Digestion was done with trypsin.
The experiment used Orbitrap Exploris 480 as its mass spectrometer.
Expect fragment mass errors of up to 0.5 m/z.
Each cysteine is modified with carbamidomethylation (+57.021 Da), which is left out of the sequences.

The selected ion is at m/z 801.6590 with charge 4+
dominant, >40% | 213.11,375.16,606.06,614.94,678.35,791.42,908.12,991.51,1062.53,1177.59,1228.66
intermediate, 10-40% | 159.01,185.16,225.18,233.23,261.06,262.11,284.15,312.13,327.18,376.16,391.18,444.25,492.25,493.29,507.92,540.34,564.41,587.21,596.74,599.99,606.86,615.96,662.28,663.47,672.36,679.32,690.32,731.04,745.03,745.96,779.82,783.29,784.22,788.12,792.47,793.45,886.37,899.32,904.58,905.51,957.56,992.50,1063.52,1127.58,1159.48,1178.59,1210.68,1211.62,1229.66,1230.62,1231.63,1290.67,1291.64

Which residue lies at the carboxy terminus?
That is arginine (R).

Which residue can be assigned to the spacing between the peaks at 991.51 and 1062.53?
Peak-to-peak difference 71.02; matches alanine (A), residue mass 71.04.

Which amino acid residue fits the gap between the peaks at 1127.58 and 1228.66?
Difference 101.08, in line with threonine (T) (residue mass 101.05).

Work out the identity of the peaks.
| m/z | ion |
|---|---|
| 159.01 | immonium W |
| 225.18 | b2 |
| 262.11 | y2 |
| 391.18 | y3 |
| 492.25 | y4 |
| 493.29 | y4 isotope |
| 507.92 | b10^2+ |
| 564.41 | b11^2+ |
| 614.94 | b12^2+ |
| 663.47 | b13^2+ |
| 672.36 | b7-H2O |
| 678.35 | y5 |
| 679.32 | y5 isotope |
| 690.32 | b7 |
| 745.03 | b14^2+ |
| 791.42 | y6 |
| 792.47 | y6 isotope |
| 886.37 | b9 |
| 904.58 | y7 |
| 905.51 | y7 isotope |
| 908.12 | b17^2+ |
| 957.56 | b18^2+ |
| 991.51 | y8 |
| 992.50 | y8 isotope |
| 1062.53 | y9 |
| 1063.52 | y9 isotope |
| 1127.58 | b11 |
| 1159.48 | y20^2+ or y10-H2O |
| 1177.59 | y10 |
| 1178.59 | y10 isotope |
| 1210.68 | b12-H2O |
| 1228.66 | b12 |
| 1229.66 | b12 isotope |
| 1290.67 | y11 |
| 1291.64 | y11 isotope |

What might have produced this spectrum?
HSIGASHPVQLTPYNPDVLDASILWTESR
How sure: 99%

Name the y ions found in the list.
y2, y3, y4, y5, y6, y7, y8, y9, y10 and y11.

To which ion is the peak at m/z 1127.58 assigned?
The m/z 1127.58 peak is b11, meaning the first 11 residues (HSIGASHPVQL), charge 1+.

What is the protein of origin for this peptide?
Uncharacterized protein (LOC101055530, A0A3Q7EB31), residues 239 to 267; number of other genes with the same peptide: 1.